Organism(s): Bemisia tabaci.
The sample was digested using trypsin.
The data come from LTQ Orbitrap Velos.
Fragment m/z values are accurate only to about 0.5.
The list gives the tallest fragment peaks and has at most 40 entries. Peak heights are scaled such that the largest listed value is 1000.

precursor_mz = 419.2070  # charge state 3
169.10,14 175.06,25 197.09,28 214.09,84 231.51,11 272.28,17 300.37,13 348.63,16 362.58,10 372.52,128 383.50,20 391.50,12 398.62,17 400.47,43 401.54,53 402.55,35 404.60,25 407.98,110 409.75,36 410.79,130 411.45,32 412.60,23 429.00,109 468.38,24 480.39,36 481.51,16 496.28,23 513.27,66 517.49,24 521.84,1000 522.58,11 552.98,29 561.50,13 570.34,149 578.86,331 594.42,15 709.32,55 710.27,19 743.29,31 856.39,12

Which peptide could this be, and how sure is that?
VNWIC[Methylthio]NPVHK, 99%

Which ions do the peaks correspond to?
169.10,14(?) 175.06,25(?) 197.09,28(b2-NH3+) 214.09,84(b2+) 231.51,11(?) 272.28,17(?) 300.37,13(?) 348.63,16(?) 362.58,10(?) 372.52,128(y6++) 383.50,20(?) 391.50,12(?) 398.62,17(?) 400.47,43(?) 401.54,53(?) 402.55,35(?) 404.60,25(?) 407.98,110(?) 409.75,36(?) 410.79,130(?) 411.45,32(?) 412.60,23(?) 429.00,109(y7++) 468.38,24(?) 480.39,36(y4+) 481.51,16(y4+ isotope) 496.28,23(b4-NH3+) 513.27,66(b4+) 517.49,24(?) 521.84,1000(y8++) 522.58,11(?) 552.98,29(?) 561.50,13(?) 570.34,149(?) 578.86,331(y9++) 594.42,15(?) 709.32,55(?) 710.27,19(?) 743.29,31(y6+) 856.39,12(y7+)

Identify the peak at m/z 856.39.
The signal at m/z 856.39 corresponds to y7+, namely the last 7 residues (ICNPVHK), charge 1+.

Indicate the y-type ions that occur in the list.
y4, y6, y7, y8 and y9.

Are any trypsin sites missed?
None present.

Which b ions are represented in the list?
b2 and b4.